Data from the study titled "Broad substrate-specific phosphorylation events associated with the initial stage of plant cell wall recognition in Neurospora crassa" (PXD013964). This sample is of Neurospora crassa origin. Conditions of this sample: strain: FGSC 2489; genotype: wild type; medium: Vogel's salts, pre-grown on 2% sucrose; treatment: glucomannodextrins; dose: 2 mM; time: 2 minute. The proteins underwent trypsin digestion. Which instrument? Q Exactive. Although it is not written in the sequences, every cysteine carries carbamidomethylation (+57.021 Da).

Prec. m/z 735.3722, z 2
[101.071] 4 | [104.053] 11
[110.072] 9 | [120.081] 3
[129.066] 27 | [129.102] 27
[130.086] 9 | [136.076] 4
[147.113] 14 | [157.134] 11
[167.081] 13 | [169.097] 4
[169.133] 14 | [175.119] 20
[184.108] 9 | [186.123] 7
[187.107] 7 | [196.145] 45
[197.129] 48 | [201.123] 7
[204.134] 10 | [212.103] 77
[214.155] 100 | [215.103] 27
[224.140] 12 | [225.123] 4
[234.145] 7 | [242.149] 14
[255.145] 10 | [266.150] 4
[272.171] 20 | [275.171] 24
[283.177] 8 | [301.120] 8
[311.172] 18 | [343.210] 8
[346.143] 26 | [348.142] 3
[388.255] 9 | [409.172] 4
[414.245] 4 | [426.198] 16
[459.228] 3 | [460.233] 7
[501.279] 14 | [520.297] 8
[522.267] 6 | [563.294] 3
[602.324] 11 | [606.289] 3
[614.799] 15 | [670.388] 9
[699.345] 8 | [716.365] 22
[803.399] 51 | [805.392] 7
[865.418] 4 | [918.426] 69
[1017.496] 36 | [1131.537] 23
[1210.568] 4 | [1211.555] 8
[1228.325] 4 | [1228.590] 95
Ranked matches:
1. QIPNVDSNTSAAPR 0.99
PTMs: none
Formula: C60H100N20O23
Calculated monoisotopic mass: 1468.7270 Da
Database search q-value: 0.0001
Protein match: SEP-domain-containing protein (NCU01100, Q1K877)
Organism: Neurospora crassa
Stretches of unproven order: Q1-I2
Peak labels:
- a1, 101.071
- int. AP, 169.097
- y1, 175.119
- int. PN-CO, 184.108
- int. VD-CO, 187.107
- int. PN, 212.103
- a2, 214.155
- int. VD, 215.103
- b2-H2O, 224.140
- b2-NH3, 225.123
- b2, 242.149
- y2-NH3, 255.145
- y2, 272.171
- int. PNV, 311.172
- y3, 343.210
- y4, 414.245
- int. PNVD, 426.198
- y5, 501.279
- y6, 602.324
- y12-NH3^2, 606.289
- y12^2, 614.799
- y7-NH3, 699.345
- y7, 716.365
- y8, 803.399
- y9, 918.426
- y10, 1017.496
- y11, 1131.537
- y12-H2O, 1210.568
- y12-NH3, 1211.555
- y12, 1228.590